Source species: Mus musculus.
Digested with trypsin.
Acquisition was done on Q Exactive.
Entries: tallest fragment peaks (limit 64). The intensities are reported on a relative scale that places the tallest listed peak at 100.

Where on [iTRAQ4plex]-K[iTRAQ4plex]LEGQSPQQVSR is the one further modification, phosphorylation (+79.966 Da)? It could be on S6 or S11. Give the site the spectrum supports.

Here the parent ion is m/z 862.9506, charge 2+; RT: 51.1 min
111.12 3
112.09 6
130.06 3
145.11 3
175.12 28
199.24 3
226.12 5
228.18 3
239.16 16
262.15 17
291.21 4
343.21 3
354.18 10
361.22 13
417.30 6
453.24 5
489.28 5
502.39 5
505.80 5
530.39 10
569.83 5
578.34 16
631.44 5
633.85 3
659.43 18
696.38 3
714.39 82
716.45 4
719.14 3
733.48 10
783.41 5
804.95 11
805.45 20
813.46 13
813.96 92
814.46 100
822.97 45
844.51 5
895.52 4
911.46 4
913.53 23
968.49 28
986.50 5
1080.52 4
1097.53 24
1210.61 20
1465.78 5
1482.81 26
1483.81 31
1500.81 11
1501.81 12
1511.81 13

S6 bears the modification, and the peptide is [iTRAQ4plex]-K[iTRAQ4plex]LEGQS[Phospho]PQQVSR. Modification at S6 explains y_2+ at 262.15, y_3+ at 361.22 and y_6+ at 714.39; modification at S11 does not.

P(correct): 99%
Fragment ions: y_1+ = 175.12; y_2+ = 262.15; y_3+ = 361.22; y_4+ = 489.28; y_6+ = 714.39; b_1+ = 417.30; b_2+ = 530.39; b_3+ = 659.43; b_4+ = 716.45; b_5+ = 844.51; y_3-H2O+ = 343.21; y_6-H2O+ = 696.38; y_7-H3PO4+ = 783.41; y_8-H3PO4+ = 911.46; y_9-H3PO4+ = 968.49; y_10-H3PO4+ = 1097.53; y_11-H3PO4+ = 1210.61; b_6-H3PO4+ = 913.53; b_7-H3PO4++ = 505.80; b_8-H3PO4++ = 569.83; b_9-H3PO4++ = 633.85; a_2+ = 502.39; a_3+ = 631.44; parent-H3PO4++ = 813.96; PQ internal = 226.12; PQQ internal = 354.18; PQQV internal = 453.24; imm R-NH3 = 112.09; tag ion = 145.11; parent-H3PO4++ isotope = 814.46